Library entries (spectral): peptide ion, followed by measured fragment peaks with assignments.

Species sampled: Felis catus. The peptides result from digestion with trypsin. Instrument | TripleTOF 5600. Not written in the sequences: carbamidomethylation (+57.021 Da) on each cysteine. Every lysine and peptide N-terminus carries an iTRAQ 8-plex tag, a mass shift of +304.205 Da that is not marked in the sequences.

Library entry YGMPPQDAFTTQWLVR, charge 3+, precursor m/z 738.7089
136.077	183	Y immonium
141.097	146	?
143.101	80	?
143.110	155	?
145.103	156	?
159.093	198	W immonium
175.120	405	y1
183.153	146	?
201.183	261	?
203.186	113	?
205.191	96	?
211.146	118	?
212.141	111	?
219.195	205	?
226.121	97	?
230.116	101	?
255.088	108	?
257.093	170	?
259.095	287	?
274.192	98	y2
305.212	203	intact tag
323.171	139	internal-PPQ
341.149	244	?
387.271	96	y3
405.215	150	?
418.294	139	?
419.254	99	?
434.257	176	?
438.198	631	internal-PPQD
440.276	96	a1
451.312	185	?
451.329	185	?
468.276	230	b1
506.279	193	?
509.231	96	internal-PPQDA
525.272	155	?
525.296	999	b2
547.341	226	?
573.367	92	?
607.267	89	?
619.356	82	?
628.327	259	?
628.352	247	a3
651.390	84	?
656.325	860	?
656.354	439	?
676.377	87	?
748.405	233	?
748.437	80	?
775.438	137	?
794.351	80	?
802.456	261	y6
819.473	96	?
861.461	84	?
889.489	117	?
903.491	203	?
903.512	200	y7
947.499	127	?
1001.536	97	?
1050.554	129	?
1050.575	99	y8
1121.594	108	y9
1236.670	103	?
1237.619	89	?
Match confidence: firm

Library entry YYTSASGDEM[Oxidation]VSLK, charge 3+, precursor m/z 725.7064
136.076	138	Y immonium
143.107	103	?
145.102	142	?
145.111	116	?
147.114	94	?
149.118	107	?
158.092	95	?
163.103	160	?
175.119	185	?
201.184	466	?
203.184	175	?
205.193	146	?
219.194	246	?
221.197	119	?
223.202	115	?
255.149	159	?
260.087	94	internal-SGD
277.085	115	?
288.207	94	?
305.218	95	?
312.169	190	?
319.185	124	?
329.193	348	?
374.231	344	?
374.253	111	?
451.315	503	y1
468.254	146	?
468.275	284	b1
468.296	107	?
564.406	141	y2
589.215	94	?
608.284	94	?
614.318	143	?
614.342	193	?
631.320	115	?
631.348	113	b2
651.427	422	y3
651.469	98	?
732.385	134	b3
750.517	126	y4
801.404	98	b4-18
836.387	102	?
890.471	115	b5
959.471	102	b6-18
977.390	145	?
977.430	111	?
977.481	133	b6
1076.455	95	?
1132.540	94	?
1144.585	102	?
1145.447	124	?
1145.480	112	?
1145.521	233	?
1145.564	129	?
1146.505	237	?
1146.543	146	?
1149.547	150	b8
1231.505	111	?
1278.560	107	b9
1301.610	99	?
1307.606	150	?
1421.713	98	?
1449.703	999	?
1450.792	129	?
Match confidence: firm

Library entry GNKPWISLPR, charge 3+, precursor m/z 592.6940
110.072	178	?
112.087	73	R-17 immonium
130.066	94	?
136.077	94	?
139.087	140	?
140.083	65	?
141.094	131	?
143.104	270	?
145.105	278	?
147.110	96	?
149.117	112	?
156.077	81	?
157.098	94	?
158.093	97	y1-17
159.092	177	W immonium
159.106	119	?
161.111	111	?
163.111	91	?
175.120	271	y1
201.185	642	?
203.184	266	?
205.190	325	?
219.193	356	?
221.193	160	?
223.201	122	?
235.121	67	?
255.145	408	y2-17
256.145	188	?
272.173	280	y2
284.140	341	?
305.211	274	intact tag
323.220	141	?
362.220	102	?
362.234	201	b1
385.256	82	y3
397.224	95	internal-PWI
404.280	93	?
440.283	77	?
451.316	201	?
466.250	102	?
472.283	280	y4
472.300	146	?
476.273	364	b2
484.260	101	?
493.297	103	?
493.316	64	?
582.361	70	?
585.375	257	y5
587.341	74	?
596.355	95	b5^2
604.368	144	?
771.445	130	y6
816.505	65	?
868.467	141	?
868.503	999	y7
880.580	121	a3
908.573	216	b3
1167.649	170	?
1167.702	93	?
1471.817	76	?
1471.868	373	?
1471.893	66	?
1609.948	104	?
1632.966	88	?
Match confidence: firm

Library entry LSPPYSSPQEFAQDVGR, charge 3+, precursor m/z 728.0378
110.072	312	?
136.077	308	Y immonium
139.086	138	?
141.093	134	?
143.101	225	?
143.113	126	?
145.105	338	?
149.117	123	?
157.101	163	?
158.094	160	y1-17
159.099	236	?
163.112	124	?
175.120	754	y1
201.184	626	?
203.184	181	?
205.193	268	?
219.194	365	?
221.199	119	?
223.201	142	?
226.122	398	?
232.141	160	y2
258.111	148	?
288.204	177	?
305.214	272	intact tag
331.210	768	y3
355.164	290	internal-PQE
418.295	651	b1
420.226	184	?
420.241	329	?
445.206	127	internal-SPPY
451.314	355	?
477.330	120	a2
487.290	124	?
487.314	782	b2-18
505.324	999	b2
563.269	126	?
571.260	137	?
574.291	178	y5
645.318	257	?
645.345	280	?
792.384	358	?
792.414	314	y7
921.424	216	?
921.447	297	y8
921.469	181	?
948.511	133	?
1036.592	214	?
1037.560	240	?
1049.486	138	y9
1049.519	148	?
1146.517	119	?
1146.551	145	y10
1146.584	224	?
1149.549	254	?
1149.581	504	?
1149.616	145	?
1149.642	123	?
1150.539	224	?
1151.638	123	?
1152.595	127	?
1310.702	122	?
1453.790	758	?
1454.731	190	?
1455.837	163	?
Match confidence: firm

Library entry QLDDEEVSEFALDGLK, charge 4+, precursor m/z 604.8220
102.056	85	E immonium
130.066	104	?
136.077	132	?
139.087	107	?
141.094	81	?
143.107	105	?
145.100	101	?
145.111	93	?
147.111	80	?
153.109	129	?
159.093	406	?
175.119	282	?
199.070	91	?
201.122	121	?
201.184	373	?
203.185	132	?
205.189	119	?
217.084	175	?
219.194	295	?
221.195	118	?
223.203	91	?
229.119	148	?
259.091	75	?
285.088	110	?
286.147	74	?
305.211	254	intact tag
364.149	100	internal-SEF
405.282	74	a1
418.296	110	?
424.284	80	?
433.272	999	b1
451.318	656	y1
452.264	197	?
452.284	387	y6-17^2
461.247	111	?
476.285	76	?
518.347	75	?
546.330	128	?
546.362	177	b2
574.324	82	?
580.328	514	?
580.351	240	?
621.418	169	y3
661.357	171	?
661.384	220	b3
679.388	167	?
679.408	200	?
718.380	626	?
719.423	86	y4-17
736.453	109	y4
776.383	117	?
776.407	150	b4
776.430	78	?
831.474	140	?
831.504	86	?
832.453	76	?
905.453	185	b5
946.468	105	?
946.507	202	?
980.499	183	?
980.539	76	?
1034.485	321	b6
1034.515	88	?
1133.578	83	b7
Match confidence: firm